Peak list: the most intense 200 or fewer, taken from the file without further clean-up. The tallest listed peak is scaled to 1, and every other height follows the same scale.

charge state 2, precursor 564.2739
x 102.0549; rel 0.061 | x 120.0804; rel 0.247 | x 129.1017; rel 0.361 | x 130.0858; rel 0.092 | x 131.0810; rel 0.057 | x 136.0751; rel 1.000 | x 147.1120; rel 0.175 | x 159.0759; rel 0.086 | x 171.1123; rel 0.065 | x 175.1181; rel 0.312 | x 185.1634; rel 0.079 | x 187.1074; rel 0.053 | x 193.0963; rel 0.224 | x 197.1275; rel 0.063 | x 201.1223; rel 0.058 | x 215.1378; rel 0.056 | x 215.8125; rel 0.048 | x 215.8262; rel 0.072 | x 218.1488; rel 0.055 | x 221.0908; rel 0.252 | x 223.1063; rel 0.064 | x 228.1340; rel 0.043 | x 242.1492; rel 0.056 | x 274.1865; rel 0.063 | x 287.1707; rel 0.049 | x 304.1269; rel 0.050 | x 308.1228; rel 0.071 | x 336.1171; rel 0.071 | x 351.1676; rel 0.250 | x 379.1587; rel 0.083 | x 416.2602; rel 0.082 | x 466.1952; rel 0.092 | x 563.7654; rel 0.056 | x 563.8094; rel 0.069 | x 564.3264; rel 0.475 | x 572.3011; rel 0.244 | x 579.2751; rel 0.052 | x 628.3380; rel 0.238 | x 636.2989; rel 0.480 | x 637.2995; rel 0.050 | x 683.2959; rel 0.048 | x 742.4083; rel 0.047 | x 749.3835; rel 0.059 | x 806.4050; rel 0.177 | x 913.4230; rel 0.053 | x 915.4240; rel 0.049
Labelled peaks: {"129.1017": "y1-H2O", "130.0858": "y1-NH3", "131.0810": "a2", "136.0751": "imm(Y)", "147.1120": "y1", "159.0759": "b2", "171.1123": "GI internal", "187.1074": "y2-NH3", "193.0963": "YG-CO internal", "221.0908": "YG internal", "228.1340": "GIG internal", "287.1707": "y3-CH4SO", "304.1269": "b3-H2O", "308.1228": "SYG internal", "351.1676": "y3", "379.1587": "b4", "466.1952": "y4", "572.3011": "y6-CH4SO", "579.2751": "y5", "636.2989": "y6", "637.2995": "y6 iso1", "742.4083": "y8-CH4SO", "749.3835": "y7", "806.4050": "y8"}
Proposed peptides: {"ASYGIGLN(deam)M(ox)GK": "99%"}
Mods: deamidation on N8 and oxidation on M9
Monoisotopic mass: 1126.5329 Da
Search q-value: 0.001
Measured neutral mass: 1126.533 Da

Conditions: Protease: trypsin. Spectra were acquired on Q Exactive HF.